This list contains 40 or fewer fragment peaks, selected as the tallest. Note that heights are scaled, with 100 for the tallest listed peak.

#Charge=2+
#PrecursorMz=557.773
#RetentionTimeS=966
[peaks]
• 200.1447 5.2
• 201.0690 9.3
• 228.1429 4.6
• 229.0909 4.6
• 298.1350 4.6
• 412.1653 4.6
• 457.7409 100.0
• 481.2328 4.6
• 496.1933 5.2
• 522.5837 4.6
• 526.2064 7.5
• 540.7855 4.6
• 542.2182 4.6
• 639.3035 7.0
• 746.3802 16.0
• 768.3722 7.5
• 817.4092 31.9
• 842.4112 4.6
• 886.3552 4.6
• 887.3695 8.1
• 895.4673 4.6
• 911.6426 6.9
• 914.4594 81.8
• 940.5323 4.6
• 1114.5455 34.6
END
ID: AEPAENNLEK (prob. 90%)
Modifications: none | Chemical formula: C46H75N13O19 | Bond coverage: 3 of 9 | Measured neutral mass: 1113.531 Da | Residues whose order the peaks leave open: A1-E2, E5-K10
Annotated peaks:
m/z 746.3802: y6
m/z 817.4092: y7
m/z 914.4594: y8
m/z 457.7409: y8++
m/z 298.1350: b3
m/z 1114.5455: p

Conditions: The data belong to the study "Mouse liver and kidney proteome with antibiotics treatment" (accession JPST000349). The sample under study is from Mus musculus. Protease: trypsin. The mass spectrometer used for acquisition was TripleTOF 5600.